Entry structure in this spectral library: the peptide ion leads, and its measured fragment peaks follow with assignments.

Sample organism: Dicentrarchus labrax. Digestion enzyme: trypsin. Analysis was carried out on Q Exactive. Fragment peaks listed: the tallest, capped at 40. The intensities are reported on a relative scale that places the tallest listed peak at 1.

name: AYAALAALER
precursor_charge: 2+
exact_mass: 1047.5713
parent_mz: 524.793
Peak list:
84.045; 0.09 imm E-H2O
84.081; 0.11
86.097; 0.79 imm L/I
101.071; 0.07
102.055; 0.06 imm E
110.072; 0.16
115.087; 0.05
120.081; 0.26
129.102; 0.12
130.086; 0.06
136.076; 0.92 imm Y
147.076; 0.05
147.113; 0.08
169.097; 0.07
175.119; 0.31 y1
185.128; 0.07 int(AL)
191.118; 0.05
199.180; 0.05
201.123; 0.06
207.113; 1.00 a2
219.112; 0.08
221.128; 0.05
235.108; 0.72 b2
243.134; 0.06 int(LE)
253.093; 0.05
256.165; 0.13 int(AAL)
287.135; 0.05 y2-NH3
304.161; 0.05 y2
306.145; 0.46 b3
327.202; 0.08 int(AALA)
377.181; 0.08 b4
417.245; 0.07 y3
445.247; 0.05
485.282; 0.04
488.282; 0.22 y4
559.320; 0.52 y5
588.346; 0.07
672.402; 0.36 y6
743.440; 0.32 y7
814.477; 0.39 y8
Posterior probability: 99%

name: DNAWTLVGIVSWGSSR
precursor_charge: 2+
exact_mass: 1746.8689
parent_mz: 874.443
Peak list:
159.092; 0.14 imm W
175.119; 0.16 y1
211.144; 0.08
217.082; 0.11
229.082; 0.20
230.077; 0.21 b2
245.077; 0.31
301.114; 0.21 b3
316.114; 0.12
358.124; 0.67
387.186; 0.06
406.204; 0.08 y4
429.162; 1.00
450.246; 0.08
528.230; 0.52
551.294; 0.16
592.284; 0.06 y5
627.298; 0.23
650.361; 0.10
679.316; 0.14 y6
683.314; 0.06 b6-H2O
721.398; 0.25
778.384; 0.19 y7
820.466; 0.12
821.471; 0.14
891.467; 0.11 y8
919.516; 0.10
934.556; 0.06
948.489; 0.71 y9
1030.605; 0.37
1031.607; 0.48
1047.558; 0.35 y10
1117.638; 0.19
1118.638; 0.30
1160.642; 0.19 y11
1245.696; 0.07
1246.701; 0.13
1247.696; 0.25
1261.692; 0.22 y12
1317.737; 0.13
Posterior probability: 99%